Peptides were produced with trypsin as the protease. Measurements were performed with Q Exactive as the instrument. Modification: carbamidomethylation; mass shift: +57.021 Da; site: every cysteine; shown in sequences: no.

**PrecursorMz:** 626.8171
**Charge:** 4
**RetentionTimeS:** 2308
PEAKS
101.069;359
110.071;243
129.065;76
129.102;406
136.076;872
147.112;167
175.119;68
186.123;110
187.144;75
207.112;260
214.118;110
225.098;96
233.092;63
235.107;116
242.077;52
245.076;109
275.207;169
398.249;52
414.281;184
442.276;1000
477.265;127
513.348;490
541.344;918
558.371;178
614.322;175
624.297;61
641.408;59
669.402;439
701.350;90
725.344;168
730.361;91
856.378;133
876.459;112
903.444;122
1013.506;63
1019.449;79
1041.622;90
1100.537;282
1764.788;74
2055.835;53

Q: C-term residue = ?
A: It is lysine (K).

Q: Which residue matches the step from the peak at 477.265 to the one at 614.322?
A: Observed 137.057, residue mass 137.059, matched to histidine (H).

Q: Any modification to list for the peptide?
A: Negative.

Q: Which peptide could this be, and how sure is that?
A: RLTAVQAGSDEYISHYVHSDKK
Reliability: 99%

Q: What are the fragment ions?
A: {"immonium H": 110.071, "AG internal": 129.065, "y1-H2O": 129.102, "immonium Y": 136.076, "y1": 147.112, "b3++": 186.123, "SH internal": 225.098, "DE internal": 245.076, "y2": 275.207, "a4": 414.281, "b4": 442.276, "y4": 477.265, "a5": 513.348, "b5": 541.344, "y5": 614.322, "a6": 641.408, "b6": 669.402, "y7": 876.459, "y8": 1013.506, "y9": 1100.537, "y15": 1764.788}
Likely also present: AYYMTGQYEK, 2+, precursor 627.28. Ions: b2 235.107, y5 624.297, y6 725.344, y7 856.378, y8 1019.449